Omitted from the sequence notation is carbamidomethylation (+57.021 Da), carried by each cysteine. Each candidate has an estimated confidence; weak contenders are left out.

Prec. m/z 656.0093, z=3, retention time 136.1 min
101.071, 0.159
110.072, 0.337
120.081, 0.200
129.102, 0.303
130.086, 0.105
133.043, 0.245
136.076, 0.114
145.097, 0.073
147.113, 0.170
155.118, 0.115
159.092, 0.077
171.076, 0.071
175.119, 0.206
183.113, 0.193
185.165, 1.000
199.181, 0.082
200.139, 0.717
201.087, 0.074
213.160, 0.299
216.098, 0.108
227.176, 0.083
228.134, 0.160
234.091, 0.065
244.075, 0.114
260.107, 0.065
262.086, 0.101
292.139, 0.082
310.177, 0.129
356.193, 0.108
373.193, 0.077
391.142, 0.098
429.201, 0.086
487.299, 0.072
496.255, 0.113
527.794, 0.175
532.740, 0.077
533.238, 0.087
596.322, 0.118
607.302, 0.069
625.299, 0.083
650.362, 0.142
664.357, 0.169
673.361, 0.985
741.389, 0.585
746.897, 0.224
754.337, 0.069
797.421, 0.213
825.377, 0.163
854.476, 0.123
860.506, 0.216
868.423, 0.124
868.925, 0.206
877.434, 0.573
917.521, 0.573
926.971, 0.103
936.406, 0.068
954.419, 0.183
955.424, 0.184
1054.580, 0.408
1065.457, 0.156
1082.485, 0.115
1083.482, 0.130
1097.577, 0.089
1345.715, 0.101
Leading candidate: IVCTFPGHHGPIYALQR
Confidence: 0.99
Alternative assignments: n/a
Mods: only the fixed ones | Share of listed intensity explained: 59% | Protein: Dynein axonemal intermediate chain 2 (DNAI2, Q9GZS0) | Protein positions: 356-372 | Measured neutral mass: 1965.006 Da | Order taken from the database: P6-G7, P11-I12, A14-Q16
Assigned peaks:
Imm-Q	101.071
Imm-H	110.072
Imm-F	120.081
Imm-C(cam)	133.043
Imm-Y	136.076
y1	175.119
a2	185.165
b2	213.160
int CT-CO	234.091
int CT-H2O	244.075
int VC	260.107
int CT	262.086
int PGH	292.139
b3	373.193
int PGHH	429.201
y4	487.299
y9++	527.794
y10++	596.322
y5	650.362
y12++	673.361
y13++	746.897
y14++	797.421
y7	860.506
y15-H2O++	868.423
y15-NH3++	868.925
y15++	877.434
y8	917.521
y16++	926.971
y9	1054.580
y12	1345.715

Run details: Organism of origin: Homo sapiens. Conditions of this sample: material: ejaculated spermatozoa. The peptides result from digestion with trypsin. The data were collected using HCD fragmentation.